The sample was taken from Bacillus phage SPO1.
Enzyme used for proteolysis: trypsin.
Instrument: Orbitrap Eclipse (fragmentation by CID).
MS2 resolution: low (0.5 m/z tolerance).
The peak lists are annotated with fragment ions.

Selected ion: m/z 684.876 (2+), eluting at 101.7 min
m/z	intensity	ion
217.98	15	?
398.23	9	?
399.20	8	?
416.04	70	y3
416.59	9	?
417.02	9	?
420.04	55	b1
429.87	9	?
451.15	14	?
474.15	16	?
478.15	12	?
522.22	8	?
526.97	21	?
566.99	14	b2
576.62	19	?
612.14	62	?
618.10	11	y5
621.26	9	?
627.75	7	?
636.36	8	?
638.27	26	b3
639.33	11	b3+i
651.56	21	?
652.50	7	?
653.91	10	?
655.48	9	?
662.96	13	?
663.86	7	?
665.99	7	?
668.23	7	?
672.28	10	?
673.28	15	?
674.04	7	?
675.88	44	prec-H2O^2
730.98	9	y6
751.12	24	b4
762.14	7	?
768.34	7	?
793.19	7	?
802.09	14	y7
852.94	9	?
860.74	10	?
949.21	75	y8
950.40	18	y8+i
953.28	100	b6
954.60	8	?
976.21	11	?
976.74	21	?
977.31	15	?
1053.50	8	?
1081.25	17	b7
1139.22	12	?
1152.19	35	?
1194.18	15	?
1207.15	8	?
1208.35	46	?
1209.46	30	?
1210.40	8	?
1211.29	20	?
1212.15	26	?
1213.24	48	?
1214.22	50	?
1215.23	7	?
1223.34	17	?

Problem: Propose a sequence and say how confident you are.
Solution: [TMTpro]-DFALSDQIR
Probability correct: 0.99

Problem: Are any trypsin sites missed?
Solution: No, none.

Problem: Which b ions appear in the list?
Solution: b1, b2, b3, b4, b6 and b7.